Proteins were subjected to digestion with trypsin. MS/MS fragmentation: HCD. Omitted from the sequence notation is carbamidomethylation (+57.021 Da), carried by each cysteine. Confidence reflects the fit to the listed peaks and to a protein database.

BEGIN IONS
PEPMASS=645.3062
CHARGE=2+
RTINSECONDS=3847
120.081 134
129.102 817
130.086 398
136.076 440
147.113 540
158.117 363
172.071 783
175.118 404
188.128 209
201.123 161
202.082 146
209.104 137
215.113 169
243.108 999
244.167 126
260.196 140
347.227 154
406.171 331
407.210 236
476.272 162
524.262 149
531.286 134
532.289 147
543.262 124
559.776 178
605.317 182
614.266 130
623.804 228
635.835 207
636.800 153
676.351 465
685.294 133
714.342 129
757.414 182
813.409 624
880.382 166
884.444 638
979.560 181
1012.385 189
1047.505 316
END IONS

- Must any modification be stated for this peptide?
  Yes. Present: carbamylation on the N-terminus.

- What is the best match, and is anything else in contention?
  [+43.0058]-GAAYAHAEESIK (confidence 0.99)

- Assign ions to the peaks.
  - y1-H2O, 129.102
- y1-NH3, 130.086
- imm. Y, 136.076
- y1, 147.113
- b2, 172.071
- internal SI, 201.123
- internal AH, 209.104
- a3, 215.113
- b3, 243.108
- y2, 260.196
- y3, 347.227
- b4, 406.171
- y7(2+), 407.210
- y4, 476.272
- y9(2+), 524.262
- y10(2+), 559.776
- y5, 605.317
- b6, 614.266
- prec-NH3(2+), 636.800
- y6, 676.351
- y7, 813.409
- y8, 884.444
- y9, 1047.505

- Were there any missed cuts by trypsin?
  Missed cleavages: none.